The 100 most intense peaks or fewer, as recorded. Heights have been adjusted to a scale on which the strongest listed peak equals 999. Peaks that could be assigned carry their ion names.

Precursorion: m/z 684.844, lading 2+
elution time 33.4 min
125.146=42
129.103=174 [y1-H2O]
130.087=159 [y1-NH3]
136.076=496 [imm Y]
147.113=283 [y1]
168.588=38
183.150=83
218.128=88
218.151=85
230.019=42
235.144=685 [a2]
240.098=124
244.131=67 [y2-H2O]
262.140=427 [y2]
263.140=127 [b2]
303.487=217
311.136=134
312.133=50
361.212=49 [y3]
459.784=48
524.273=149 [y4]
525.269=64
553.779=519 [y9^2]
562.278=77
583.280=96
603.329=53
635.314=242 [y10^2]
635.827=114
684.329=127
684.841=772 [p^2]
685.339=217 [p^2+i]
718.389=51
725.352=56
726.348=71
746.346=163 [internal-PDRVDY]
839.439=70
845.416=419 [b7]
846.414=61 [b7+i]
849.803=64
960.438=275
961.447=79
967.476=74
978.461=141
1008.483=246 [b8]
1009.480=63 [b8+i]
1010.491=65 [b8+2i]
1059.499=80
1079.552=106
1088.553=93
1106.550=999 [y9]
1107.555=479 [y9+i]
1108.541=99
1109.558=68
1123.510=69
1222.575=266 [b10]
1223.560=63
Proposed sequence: VYPDRVDYVDK 99%
PTMs: none
Calculated monoisotopic mass: 1367.6721 Da
Matched intensity: 71%
Bonds covered: 6 of 10
Order not shown by the fragments: P3-D7

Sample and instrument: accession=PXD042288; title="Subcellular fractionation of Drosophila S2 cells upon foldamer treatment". Sample origin: Drosophila melanogaster. Conditions of this sample: material: cultured cells; medium: Schneider's Drosophila medium; time: 48 h. Proteolysis was carried out with trypsin. The mass spectrometer used was Q Exactive HF, with HCD as the fragmentation method.